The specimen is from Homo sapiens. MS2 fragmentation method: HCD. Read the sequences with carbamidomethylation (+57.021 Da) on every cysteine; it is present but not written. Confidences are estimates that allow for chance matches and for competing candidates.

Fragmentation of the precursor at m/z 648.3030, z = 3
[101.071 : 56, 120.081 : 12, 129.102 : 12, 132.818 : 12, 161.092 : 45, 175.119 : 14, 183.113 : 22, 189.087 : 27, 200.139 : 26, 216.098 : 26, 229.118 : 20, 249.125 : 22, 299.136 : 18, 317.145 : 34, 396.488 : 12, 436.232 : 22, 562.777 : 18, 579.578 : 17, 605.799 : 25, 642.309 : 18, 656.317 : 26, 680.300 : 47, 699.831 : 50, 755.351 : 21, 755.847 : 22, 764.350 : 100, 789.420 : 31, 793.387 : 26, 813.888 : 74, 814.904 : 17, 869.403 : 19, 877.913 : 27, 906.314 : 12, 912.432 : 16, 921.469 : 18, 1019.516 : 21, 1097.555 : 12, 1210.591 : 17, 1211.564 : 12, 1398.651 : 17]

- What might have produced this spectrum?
  TSQVESTSSDKIEDFNR (99%)

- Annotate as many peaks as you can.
  y1	175.12
y3	436.23
y5	680.30
y6	793.39
y7	921.47
y10	1210.59
y10 2+	605.80
y11 2+	656.32
y12	1398.65
y12 2+	699.83
y13 2+	764.35
y14 2+	813.89
y15 2+	877.91
b2	189.09
b3	317.15
y13-H2O 2+	755.35
y13-NH3 2+	755.85
y15-NH3 2+	869.40
y16-H2O 2+	912.43
b3-H2O	299.14
a2	161.09
prec-H2O 3+	642.31
SQ internal	216.10
VE internal	229.12
imm Q	101.07
imm F	120.08

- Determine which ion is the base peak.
  The annotation at m/z 764.350 is y13 2+, which stands for the last 13 residues (ESTSSDKIEDFNR), charge 2+.